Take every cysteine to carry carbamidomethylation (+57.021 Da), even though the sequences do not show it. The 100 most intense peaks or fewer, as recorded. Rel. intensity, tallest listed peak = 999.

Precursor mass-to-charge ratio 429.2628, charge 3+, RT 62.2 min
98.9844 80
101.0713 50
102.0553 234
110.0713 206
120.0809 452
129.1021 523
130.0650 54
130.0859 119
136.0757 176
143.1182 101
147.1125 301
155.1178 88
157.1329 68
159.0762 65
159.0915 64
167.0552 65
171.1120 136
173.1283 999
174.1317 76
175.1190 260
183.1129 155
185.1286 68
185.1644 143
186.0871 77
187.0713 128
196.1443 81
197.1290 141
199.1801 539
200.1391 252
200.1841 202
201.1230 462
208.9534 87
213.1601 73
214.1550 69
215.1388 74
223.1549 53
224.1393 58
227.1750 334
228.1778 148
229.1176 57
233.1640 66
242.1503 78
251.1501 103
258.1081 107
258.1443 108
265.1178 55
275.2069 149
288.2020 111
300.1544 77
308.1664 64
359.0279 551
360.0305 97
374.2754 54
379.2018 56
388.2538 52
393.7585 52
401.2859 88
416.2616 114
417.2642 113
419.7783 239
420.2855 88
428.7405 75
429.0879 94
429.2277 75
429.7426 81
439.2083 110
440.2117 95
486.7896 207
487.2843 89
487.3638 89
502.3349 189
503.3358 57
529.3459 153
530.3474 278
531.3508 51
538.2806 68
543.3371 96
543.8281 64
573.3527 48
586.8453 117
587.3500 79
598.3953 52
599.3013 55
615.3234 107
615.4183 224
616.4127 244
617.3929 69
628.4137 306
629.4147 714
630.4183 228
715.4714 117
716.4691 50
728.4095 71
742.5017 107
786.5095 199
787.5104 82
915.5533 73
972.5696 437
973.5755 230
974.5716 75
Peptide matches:
#1 ISIGEAVELVKK [99%]
PTMs: none
Matched intensity: 36%
Bond coverage: 11 of 11
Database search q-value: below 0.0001
Source protein: NIF3-like protein 1 (100119325, A0A7M7G852)
Stretches of unproven order: none
Fragment assignments: 147.11: y1, 275.21: y2, 374.28: y3, 487.36: y4, 616.41: y5, 715.47: y6, 786.51: y7, 393.76: y7²⁺, 915.55: y8, 972.57: y9, 486.79: y9²⁺, 543.34: y10²⁺, 586.85: y11²⁺, 201.12: b2, 129.10: y1-H2O, 130.09: y1-NH3, 598.40: y5-H2O, 183.11: b2-H2O, 173.13: a2, 258.11: int(GEA), 258.14: int(SIG), 300.15: int(IGE), 102.06: imm. E, 174.13: a2 isotope, 587.35: y11²⁺ isotope, 716.47: y6 isotope, 787.51: y7 isotope, 973.58: y9 isotope, 974.57: y9 2nd isotope

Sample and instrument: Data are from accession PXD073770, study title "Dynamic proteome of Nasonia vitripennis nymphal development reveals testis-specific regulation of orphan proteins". Sample origin: Nasonia vitripennis. Protein cleavage by trypsin. Tandem mass spectra were obtained on Q Exactive HF.